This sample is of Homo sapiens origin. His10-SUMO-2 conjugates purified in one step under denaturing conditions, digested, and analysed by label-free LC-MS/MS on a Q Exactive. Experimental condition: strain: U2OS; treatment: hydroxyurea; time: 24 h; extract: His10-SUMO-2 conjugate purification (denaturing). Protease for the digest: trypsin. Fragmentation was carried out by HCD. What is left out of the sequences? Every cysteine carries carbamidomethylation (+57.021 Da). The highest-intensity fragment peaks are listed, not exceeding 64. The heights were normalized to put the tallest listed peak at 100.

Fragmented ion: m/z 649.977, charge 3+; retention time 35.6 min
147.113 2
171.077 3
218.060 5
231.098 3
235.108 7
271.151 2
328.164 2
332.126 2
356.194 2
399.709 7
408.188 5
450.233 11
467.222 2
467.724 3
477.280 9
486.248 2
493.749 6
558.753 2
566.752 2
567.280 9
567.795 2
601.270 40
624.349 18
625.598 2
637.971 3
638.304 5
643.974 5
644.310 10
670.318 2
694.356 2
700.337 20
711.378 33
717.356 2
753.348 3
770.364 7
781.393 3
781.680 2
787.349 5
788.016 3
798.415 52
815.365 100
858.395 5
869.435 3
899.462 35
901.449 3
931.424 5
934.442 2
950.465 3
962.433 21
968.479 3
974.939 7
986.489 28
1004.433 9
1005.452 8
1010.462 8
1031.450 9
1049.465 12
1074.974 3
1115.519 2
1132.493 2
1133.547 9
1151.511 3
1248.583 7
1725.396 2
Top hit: NRTNDVDFSTSSFSRSK (firm, 98%)
Calculated mass: 1946.9082 Da
Intensity explained: 80%
Species: Homo sapiens
What each peak is: {"y1": 147.113, "y4": 477.280, "y5": 624.349, "y6": 711.378, "y6 2+": 356.194, "y7": 798.415, "y7 2+": 399.709, "y8": 899.462, "y8 2+": 450.233, "y9": 986.489, "y9 2+": 493.749, "y10": 1133.547, "y10 2+": 567.280, "y11": 1248.583, "b2": 271.151, "b4": 486.248, "b5": 601.270, "b6": 700.337, "b7": 815.365, "b7 2+": 408.188, "b8": 962.433, "b9": 1049.465, "y6-NH3": 694.356, "y7-NH3": 781.393, "y9-H2O": 968.479, "b4-NH3 2+": 235.108, "b9-H2O": 1031.450, "b10-H2O": 1132.493, "b10-H2O 2+": 566.752, "a8": 934.442, "prec-H2O 3+": 643.974, "prec-NH3 3+": 644.310}